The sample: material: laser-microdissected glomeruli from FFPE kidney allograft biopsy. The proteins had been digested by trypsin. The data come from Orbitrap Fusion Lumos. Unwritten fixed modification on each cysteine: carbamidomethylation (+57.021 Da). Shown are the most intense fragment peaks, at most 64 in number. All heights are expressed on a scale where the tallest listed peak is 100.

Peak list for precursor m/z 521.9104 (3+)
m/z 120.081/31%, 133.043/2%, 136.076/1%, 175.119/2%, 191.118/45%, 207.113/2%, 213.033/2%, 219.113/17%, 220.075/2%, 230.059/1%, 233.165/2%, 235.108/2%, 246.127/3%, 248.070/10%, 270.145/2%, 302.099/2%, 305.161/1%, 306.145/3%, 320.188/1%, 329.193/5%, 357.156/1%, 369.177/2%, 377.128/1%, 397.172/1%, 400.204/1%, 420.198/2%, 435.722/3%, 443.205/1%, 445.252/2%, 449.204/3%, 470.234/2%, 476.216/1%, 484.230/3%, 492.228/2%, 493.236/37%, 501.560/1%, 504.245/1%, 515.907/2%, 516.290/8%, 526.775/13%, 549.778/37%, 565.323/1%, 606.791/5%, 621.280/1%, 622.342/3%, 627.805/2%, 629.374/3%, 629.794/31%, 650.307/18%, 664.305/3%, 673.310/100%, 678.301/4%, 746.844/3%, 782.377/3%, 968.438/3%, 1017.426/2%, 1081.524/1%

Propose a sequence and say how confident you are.
AFSCIS(fo)ACGPRPGR, 90%

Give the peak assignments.
y1 (175.119) | y3 (329.193) | y6^2 (320.188) | y7^2 (400.204) | y8^2 (435.722) | y9^2 (493.236) | y10^2 (549.778) | y11^2 (629.794) | y11^3 (420.198) | y12^2 (673.310) | y13^2 (746.844) | b2 (219.113) | b3 (306.145) | y5-17 (565.323) | y6-17 (622.342) | y7-17 (782.377) | y9-17 (968.438) | y9-18^2 (484.230) | y10-17 (1081.524) | y11-17^2 (621.280) | y12-18^2 (664.305) | a2 (191.118) | precursor-18^3 (515.907) | int. FS-28 (207.113) | int. SC-28 (220.075) | int. SC-18 (230.059) | int. FS (235.108) | int. SC (248.070) | immonium F (120.081) | immonium C(cam) (133.043)